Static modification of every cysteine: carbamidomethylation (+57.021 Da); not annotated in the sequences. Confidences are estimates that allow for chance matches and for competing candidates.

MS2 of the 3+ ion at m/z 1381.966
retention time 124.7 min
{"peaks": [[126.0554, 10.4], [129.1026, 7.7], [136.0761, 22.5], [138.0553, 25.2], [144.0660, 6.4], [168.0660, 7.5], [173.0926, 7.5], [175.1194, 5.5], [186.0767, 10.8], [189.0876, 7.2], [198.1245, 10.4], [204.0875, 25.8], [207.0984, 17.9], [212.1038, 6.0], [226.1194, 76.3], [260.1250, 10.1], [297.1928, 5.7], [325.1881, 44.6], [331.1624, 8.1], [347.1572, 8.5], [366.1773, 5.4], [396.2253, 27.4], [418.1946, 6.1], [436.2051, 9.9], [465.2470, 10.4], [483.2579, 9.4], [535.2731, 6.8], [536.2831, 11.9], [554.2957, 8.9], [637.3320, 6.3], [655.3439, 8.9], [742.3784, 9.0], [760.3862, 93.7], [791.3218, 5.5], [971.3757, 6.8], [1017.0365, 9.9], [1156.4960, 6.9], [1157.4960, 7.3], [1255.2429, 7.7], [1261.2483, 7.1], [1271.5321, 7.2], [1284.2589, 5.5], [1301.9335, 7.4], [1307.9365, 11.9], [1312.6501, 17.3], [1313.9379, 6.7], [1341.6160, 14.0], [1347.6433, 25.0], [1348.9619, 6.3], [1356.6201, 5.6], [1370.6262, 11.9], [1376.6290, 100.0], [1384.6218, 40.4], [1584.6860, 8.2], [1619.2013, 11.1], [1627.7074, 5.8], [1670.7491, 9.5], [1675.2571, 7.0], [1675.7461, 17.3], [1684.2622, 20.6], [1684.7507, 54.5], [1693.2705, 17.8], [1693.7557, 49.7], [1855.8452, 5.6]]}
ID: GSYSYTNTDGKPETITYFADETGYHAQGESIPQVASATS, probability 0.60
Neutral mass: 4142.876 Da
Peak labels:
ion	m/z
y(8)	760.3862
int(PQV)	325.1881
int(PQVA)	396.2253
imm Y	136.0761
y(2)	207.0984
y(3)-H2O	260.1250
y(5)	436.2051
int(PQVAS)	483.2579
y(8)-H2O	742.3784
int(PQVASA)	554.2957
y(4)-H2O	347.1572
int(ASAT)	331.1624
b(11)-H2O 13C	1157.4960
y(2)-H2O	189.0876
b(11)-H2O	1156.4960
y(6)	535.2731
b(9)-H2O	971.3757
y(5)-H2O	418.1946
b(30)-NH3^2+	1627.7074

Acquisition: Derived from Bombyx mori. Sample details: extract: HILIC glycopeptide enrichment, trypsin in-solution digest. Peptides were produced with trypsin as the protease. Instrument used: Q Exactive HF. Fragmentation used: HCD.